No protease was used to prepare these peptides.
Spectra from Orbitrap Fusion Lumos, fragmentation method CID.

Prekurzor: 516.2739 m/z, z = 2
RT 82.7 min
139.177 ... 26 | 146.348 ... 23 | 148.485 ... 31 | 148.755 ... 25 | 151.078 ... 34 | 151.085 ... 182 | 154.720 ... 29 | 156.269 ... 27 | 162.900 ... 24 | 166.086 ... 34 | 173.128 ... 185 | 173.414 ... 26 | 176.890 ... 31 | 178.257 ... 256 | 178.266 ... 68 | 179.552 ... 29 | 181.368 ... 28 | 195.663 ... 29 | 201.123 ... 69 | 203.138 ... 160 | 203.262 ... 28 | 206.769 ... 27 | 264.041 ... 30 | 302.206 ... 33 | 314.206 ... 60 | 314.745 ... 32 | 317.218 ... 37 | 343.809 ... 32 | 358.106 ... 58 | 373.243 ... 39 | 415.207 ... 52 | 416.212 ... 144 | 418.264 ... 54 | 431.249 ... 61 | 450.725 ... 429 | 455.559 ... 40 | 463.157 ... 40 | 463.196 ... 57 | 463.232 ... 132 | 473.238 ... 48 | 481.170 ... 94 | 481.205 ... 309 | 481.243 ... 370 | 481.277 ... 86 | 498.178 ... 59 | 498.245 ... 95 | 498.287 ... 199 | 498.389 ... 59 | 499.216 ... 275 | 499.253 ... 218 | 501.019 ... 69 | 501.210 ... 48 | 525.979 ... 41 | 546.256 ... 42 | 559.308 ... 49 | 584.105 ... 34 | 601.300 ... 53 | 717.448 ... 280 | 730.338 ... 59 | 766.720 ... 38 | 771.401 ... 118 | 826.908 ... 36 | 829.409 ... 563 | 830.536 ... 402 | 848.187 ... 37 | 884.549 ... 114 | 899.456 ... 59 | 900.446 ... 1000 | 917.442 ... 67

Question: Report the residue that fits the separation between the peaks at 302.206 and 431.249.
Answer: Peak-to-peak difference 129.043; matches glutamate (E), residue mass 129.043.

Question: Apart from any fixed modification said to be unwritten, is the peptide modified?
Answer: None.

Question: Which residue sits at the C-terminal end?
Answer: The residue is leucine or isoleucine (L/I).

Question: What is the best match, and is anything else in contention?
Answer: DPFIQEVAL 99%

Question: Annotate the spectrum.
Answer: y(2) 203.138, y(3) 302.206, y(4) 431.249, y(5) 559.308, b(4) 473.238, b(5) 601.300, b(6) 730.338, b(7) 829.409, b(8) 900.446

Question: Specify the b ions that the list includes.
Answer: b4, b5, b6, b7 and b8.

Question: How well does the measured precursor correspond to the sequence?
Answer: The m/z calculates to 516.2740, so the error is -0.3 ppm.